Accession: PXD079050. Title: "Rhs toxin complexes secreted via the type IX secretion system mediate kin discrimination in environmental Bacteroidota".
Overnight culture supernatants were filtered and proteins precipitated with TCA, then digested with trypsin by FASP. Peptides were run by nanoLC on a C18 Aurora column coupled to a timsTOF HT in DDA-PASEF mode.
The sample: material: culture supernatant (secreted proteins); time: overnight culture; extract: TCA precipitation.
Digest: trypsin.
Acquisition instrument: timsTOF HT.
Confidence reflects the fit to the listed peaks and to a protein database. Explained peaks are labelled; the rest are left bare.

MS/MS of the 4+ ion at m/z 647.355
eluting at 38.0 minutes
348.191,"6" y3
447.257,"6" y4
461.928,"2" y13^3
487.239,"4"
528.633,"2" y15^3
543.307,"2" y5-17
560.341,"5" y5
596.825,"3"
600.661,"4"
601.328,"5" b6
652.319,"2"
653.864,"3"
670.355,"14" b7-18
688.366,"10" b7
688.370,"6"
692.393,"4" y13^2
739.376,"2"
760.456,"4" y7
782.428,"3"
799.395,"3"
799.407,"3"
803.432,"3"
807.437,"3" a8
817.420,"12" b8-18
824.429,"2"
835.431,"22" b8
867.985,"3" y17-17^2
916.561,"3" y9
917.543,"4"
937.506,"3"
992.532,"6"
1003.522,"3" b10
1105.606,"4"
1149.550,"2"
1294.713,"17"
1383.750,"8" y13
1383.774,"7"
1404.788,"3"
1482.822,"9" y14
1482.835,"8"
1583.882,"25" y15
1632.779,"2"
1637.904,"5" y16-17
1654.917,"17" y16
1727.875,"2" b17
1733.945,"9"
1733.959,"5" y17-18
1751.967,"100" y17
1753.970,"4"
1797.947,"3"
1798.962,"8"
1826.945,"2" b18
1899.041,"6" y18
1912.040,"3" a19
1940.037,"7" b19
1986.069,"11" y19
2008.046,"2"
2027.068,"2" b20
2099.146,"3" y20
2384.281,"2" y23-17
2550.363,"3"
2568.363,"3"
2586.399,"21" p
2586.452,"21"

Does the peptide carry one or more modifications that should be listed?
Nope.

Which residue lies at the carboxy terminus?
Lysine (K)

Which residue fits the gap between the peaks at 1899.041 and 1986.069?
Spacing 87.028 -> serine (S), residue mass 87.032.

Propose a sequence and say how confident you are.
1) GKTNSISFPATVSHDKGVISLVSNK (confidence 99%)

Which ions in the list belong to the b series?
b6, b7, b8, b10, b17, b18, b19 and b20.